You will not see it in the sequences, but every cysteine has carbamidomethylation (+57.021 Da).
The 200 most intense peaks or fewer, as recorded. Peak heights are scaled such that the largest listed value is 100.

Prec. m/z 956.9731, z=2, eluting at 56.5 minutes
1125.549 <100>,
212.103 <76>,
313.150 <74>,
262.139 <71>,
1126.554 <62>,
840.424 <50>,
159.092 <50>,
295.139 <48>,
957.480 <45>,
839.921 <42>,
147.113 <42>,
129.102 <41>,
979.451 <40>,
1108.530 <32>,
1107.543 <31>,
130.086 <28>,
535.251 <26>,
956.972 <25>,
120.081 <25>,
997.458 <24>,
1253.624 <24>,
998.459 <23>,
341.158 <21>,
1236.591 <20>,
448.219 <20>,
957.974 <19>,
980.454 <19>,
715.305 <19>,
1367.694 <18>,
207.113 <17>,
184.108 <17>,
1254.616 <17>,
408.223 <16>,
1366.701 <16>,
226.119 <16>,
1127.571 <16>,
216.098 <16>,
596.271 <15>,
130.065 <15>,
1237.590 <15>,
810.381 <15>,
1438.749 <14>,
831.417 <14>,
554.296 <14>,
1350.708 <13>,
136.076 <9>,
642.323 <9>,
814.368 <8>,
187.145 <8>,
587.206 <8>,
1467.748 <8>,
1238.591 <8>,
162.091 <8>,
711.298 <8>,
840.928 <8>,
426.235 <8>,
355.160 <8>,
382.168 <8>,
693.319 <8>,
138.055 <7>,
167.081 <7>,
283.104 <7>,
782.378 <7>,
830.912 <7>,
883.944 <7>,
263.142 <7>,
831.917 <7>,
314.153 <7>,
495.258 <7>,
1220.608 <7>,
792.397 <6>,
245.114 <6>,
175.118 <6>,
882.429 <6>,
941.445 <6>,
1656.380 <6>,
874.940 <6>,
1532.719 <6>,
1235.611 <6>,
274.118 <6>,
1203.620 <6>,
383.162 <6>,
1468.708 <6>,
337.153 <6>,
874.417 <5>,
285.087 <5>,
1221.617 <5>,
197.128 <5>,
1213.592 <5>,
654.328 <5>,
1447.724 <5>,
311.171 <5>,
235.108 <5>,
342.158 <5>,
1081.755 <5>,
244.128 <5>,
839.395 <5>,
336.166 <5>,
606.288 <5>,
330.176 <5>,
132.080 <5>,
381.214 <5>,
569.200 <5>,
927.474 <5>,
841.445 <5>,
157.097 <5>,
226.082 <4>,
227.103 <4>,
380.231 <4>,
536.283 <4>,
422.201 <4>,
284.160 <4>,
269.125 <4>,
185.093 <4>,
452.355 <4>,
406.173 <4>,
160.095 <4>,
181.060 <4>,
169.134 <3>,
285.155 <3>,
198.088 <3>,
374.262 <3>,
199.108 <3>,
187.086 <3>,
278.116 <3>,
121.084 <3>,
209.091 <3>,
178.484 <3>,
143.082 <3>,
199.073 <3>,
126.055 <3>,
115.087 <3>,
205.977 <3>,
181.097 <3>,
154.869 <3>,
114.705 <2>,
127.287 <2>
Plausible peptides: unidentified
Observed mass: 1911.932 Da

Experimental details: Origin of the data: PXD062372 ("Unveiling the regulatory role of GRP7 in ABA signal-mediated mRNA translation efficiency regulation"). Sample from Arabidopsis thaliana. The sample: material: seedlings, 3 days old; strain: Col-0; genotype: pACTIN2::FLAG-eL18y transgenic; extract: anti-FLAG immunoprecipitate; method: in-gel digest, nanoLC-MS/MS Q Exactive. Cleavage enzyme: trypsin. The technique used to fragment the peptides was HCD.